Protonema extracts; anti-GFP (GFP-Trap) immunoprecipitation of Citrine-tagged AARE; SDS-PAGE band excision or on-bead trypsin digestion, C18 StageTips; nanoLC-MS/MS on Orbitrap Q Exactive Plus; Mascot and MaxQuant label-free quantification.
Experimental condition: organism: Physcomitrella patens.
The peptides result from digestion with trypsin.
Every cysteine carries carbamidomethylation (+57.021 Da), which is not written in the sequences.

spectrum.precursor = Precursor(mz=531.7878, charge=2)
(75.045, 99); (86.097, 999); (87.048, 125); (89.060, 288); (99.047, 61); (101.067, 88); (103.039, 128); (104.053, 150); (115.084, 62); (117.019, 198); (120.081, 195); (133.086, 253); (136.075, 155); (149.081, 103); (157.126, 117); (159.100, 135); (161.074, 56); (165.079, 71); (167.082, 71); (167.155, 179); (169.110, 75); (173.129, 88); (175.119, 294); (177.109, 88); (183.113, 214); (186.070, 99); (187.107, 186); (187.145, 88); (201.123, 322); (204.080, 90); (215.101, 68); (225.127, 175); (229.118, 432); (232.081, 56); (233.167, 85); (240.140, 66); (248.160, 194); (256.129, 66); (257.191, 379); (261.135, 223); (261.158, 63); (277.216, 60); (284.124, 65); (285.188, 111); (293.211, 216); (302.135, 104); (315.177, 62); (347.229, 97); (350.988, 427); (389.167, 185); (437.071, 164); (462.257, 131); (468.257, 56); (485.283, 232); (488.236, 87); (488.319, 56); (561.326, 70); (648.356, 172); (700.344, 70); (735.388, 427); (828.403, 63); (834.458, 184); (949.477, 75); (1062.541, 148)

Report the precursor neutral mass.
Using (m/z − 1.00728) × 2, the mass is 1061.561 Da.

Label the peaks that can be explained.
248.160 = y2 +TK; 347.229 = y3 +V; 462.257 = y4 +D; 561.326 = y5 +V; 648.356 = y6 +S; 735.388 = y7 +S; 834.458 = y8 +V; 949.477 = y9 +D; 229.118 = b2 +LD; 201.123 = a2; 284.124 = internal DVS-18; 302.135 = internal DVS; 389.167 = internal DVSS; 86.097 = imm. L/I

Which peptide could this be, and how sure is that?
LDVSSVDVTK
Est. probability: 99%